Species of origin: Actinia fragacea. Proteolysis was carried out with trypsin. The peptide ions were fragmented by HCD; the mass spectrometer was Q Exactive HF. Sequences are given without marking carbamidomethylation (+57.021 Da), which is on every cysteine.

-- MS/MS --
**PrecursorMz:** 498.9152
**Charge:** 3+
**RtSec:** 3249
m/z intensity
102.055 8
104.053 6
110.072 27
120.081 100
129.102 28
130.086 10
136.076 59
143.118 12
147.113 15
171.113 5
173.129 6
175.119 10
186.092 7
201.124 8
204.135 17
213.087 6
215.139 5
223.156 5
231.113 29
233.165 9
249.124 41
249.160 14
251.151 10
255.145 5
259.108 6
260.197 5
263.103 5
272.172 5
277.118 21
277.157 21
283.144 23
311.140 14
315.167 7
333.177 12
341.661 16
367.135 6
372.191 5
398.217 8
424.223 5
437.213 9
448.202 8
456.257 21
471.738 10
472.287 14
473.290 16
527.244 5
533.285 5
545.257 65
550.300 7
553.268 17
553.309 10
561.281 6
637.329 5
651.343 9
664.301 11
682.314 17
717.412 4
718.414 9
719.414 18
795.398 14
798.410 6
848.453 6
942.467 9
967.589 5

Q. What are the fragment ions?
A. a1 (102.055) | imm. H (110.072) | imm. F (120.081) | y1-H2O (129.102) | y1-NH3 (130.086) | imm. Y (136.076) | y1 (147.113) | y2 (204.135) | int. PD (213.087) | int. LH-CO (223.156) | a2 (249.124) | int. LH (251.151) | b2-H2O (259.108) | b2 (277.118) | int. YF-CO (283.144) | int. YF (311.140) | y3-H2O (315.167) | y3 (333.177) | y6++ (341.661) | b3-H2O (372.191) | int. FLH (398.217) | int. FIY (424.223) | y4 (448.202) | y8++ (471.738) | y5-H2O (527.244) | y5 (545.257) | b4 (553.268) | int. YFLH (561.281) | y6-H2O (664.301) | y6 (682.314) | y7 (795.398) | y8 (942.467)

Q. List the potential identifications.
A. EFIYFLHPDEGK
Probability correct: 99%
Apparently also in the isolation window: EAFTLFDR (2+, m/z 499.75): y1 (175.119) | y3 (437.213) | y4 (550.300) | y5 (651.343) | y6 (798.410)